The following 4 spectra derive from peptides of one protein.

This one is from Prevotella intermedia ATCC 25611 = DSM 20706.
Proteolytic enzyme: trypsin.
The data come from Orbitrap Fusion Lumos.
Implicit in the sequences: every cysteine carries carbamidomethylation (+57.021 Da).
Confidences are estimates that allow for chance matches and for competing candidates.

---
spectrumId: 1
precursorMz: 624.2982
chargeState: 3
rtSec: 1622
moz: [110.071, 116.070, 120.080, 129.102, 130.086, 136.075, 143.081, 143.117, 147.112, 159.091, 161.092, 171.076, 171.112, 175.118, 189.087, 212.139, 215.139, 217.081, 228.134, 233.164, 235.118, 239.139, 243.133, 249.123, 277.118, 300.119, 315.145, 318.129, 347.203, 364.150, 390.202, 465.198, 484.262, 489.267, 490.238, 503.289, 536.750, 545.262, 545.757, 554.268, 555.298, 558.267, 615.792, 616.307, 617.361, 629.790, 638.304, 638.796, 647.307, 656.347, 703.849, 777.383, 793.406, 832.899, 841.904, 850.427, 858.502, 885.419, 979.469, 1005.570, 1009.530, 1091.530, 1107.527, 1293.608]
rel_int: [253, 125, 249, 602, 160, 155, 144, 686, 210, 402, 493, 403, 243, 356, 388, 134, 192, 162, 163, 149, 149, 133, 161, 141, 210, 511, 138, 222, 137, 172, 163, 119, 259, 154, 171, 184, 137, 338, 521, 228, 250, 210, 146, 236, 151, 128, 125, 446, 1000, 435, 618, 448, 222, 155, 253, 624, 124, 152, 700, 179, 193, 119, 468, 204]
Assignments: y_1 = 175.118, y_3 = 347.203, y_4 = 484.262, y_5 = 555.298, y_6 = 656.347, y_7 = 793.406, y_8 = 850.427, y_9 = 979.469, y_9++ = 490.238, y_10 = 1107.527, y_10++ = 554.268, y_11 = 1293.608, y_11++ = 647.307, y_12++ = 703.849, y_13++ = 777.383, y_14++ = 841.904, y_15++ = 885.419, b_2 = 189.087, b_3 = 318.129, b_4 = 465.198, y_10-H2O++ = 545.262, y_10-NH3++ = 545.757, y_11-H2O++ = 638.304, y_11-NH3++ = 638.796, y_14-H2O++ = 832.899, b_2-H2O = 171.076, b_3-H2O = 300.119, a_2 = 161.092, SE internal = 217.081, EF-CO internal = 249.123, EF internal = 277.118, WQ internal = 315.145, SEF internal = 364.150, EFL internal = 390.202, immonium H = 110.071, immonium F = 120.080, immonium W = 159.091
Possible sequences: {"TSEFLWQEGHTAHATR": "almost certain"}

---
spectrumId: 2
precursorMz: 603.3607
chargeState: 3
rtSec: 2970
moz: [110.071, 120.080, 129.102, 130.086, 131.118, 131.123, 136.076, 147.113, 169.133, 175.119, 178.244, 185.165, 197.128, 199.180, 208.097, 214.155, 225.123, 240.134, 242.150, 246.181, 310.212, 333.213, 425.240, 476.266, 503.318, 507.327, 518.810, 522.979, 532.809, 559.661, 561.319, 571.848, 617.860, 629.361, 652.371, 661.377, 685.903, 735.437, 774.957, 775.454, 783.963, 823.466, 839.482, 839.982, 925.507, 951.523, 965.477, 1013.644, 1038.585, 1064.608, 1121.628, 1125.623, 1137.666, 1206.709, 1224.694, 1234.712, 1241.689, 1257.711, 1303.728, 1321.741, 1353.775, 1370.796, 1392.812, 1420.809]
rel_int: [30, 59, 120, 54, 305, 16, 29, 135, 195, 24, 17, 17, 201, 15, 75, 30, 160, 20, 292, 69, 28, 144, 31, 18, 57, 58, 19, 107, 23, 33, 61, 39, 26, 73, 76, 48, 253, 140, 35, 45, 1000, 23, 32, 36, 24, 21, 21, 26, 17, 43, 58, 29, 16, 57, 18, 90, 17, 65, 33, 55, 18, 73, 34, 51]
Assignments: y_1 = 147.113, y_2 = 246.181, y_3 = 333.213, y_5 = 503.318, y_9 = 1013.644, y_9++ = 507.327, y_10++ = 571.848, y_11 = 1257.711, y_11++ = 629.361, y_12 = 1370.796, y_12++ = 685.903, y_13++ = 735.437, y_14++ = 783.963, y_14+++ = 522.979, b_2 = 242.150, b_9 = 1064.608, b_9++ = 532.809, y_1-H2O = 129.102, y_1-NH3 = 130.086, y_12-NH3 = 1353.775, y_14-H2O++ = 774.957, y_14-NH3++ = 775.454, y_15-NH3++ = 839.482, b_2-NH3 = 225.123, a_2 = 214.155, PV-CO internal = 169.133, PV internal = 197.128, PVI internal = 310.212, PVID internal = 425.240, y_15-NH3++ isotope = 839.982
Possible sequences: {"LQPVIDELRQLGISVK": "almost certain"}

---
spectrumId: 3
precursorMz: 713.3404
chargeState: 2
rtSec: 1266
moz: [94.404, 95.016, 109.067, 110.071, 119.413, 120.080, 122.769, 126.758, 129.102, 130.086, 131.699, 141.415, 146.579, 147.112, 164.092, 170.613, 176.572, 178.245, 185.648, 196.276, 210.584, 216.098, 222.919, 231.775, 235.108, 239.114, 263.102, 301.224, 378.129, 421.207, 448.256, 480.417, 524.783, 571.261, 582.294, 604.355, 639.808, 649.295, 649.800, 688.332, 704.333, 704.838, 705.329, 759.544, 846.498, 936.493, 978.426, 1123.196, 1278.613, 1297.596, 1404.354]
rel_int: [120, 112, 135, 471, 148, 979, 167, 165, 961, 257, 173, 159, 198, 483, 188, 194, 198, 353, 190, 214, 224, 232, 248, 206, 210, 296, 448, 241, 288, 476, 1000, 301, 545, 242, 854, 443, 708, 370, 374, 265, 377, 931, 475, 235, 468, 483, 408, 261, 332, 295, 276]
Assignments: y_1 = 147.112, y_4 = 448.256, y_5 = 604.355, y_7 = 846.498, y_9++ = 524.783, y_10++ = 582.294, y_11 = 1278.613, y_11++ = 639.808, b_2 = 263.102, b_3 = 378.129, b_8 = 978.426, y_1-H2O = 129.102, y_1-NH3 = 130.086, a_2 = 235.108, prec-H2O++ = 704.333, prec-NH3++ = 704.838, immonium F = 120.080
Possible sequences: {"FDDSDNKRPGFK": "almost certain"}

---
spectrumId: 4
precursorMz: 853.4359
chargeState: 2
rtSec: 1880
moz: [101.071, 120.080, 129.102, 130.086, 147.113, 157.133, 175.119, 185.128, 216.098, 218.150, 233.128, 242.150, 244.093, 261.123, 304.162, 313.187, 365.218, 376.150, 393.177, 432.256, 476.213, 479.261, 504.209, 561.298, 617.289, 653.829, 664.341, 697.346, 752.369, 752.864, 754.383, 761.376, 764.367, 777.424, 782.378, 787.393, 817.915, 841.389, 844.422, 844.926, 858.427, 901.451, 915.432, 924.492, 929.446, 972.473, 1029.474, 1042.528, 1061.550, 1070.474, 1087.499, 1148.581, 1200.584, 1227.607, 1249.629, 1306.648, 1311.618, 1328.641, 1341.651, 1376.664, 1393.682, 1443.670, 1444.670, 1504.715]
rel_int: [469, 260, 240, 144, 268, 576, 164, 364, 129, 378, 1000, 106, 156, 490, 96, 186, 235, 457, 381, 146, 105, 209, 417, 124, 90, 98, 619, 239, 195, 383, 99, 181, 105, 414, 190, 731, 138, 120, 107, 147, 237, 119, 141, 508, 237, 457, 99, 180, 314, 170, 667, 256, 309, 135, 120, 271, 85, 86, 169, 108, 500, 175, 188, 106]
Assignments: y_1 = 147.113, y_2 = 218.150, y_3 = 365.218, y_4 = 479.261, y_6 = 664.341, y_7 = 777.424, y_8 = 924.492, y_9 = 1061.550, y_10 = 1148.581, y_11 = 1249.629, y_12 = 1306.648, y_12++ = 653.829, y_13 = 1393.682, y_13++ = 697.346, y_14++ = 761.376, y_15++ = 817.915, b_2 = 185.128, b_3 = 313.187, b_8 = 782.378, b_9 = 929.446, b_10 = 1042.528, b_12 = 1227.607, b_13 = 1341.651, y_1-H2O = 129.102, y_1-NH3 = 130.086, y_13-NH3 = 1376.664, y_14-NH3 = 1504.715, y_14-H2O++ = 752.369, y_14-NH3++ = 752.864, b_8-H2O = 764.367, a_2 = 157.133, a_8 = 754.383, a_9 = 901.451, prec-H2O++ = 844.422, prec-NH3++ = 844.926, QS internal = 216.098, LQ internal = 242.150, immonium Q = 101.071, immonium F = 120.080
Possible sequences: {"ALQSGTSHFLGQNFAK": "almost certain"}

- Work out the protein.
  Proline--tRNA ligase (proS, A0A2M8M3A4).

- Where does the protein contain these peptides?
  TSEFLWQEGHTAHATR (168-183), ALQSGTSHFLGQNFAK (238-253), LQPVIDELRQLGISVK (324-339), FDDSDNKRPGFK (340-351).

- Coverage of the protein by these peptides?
  Together they cover 60 out of 493 residues (12%).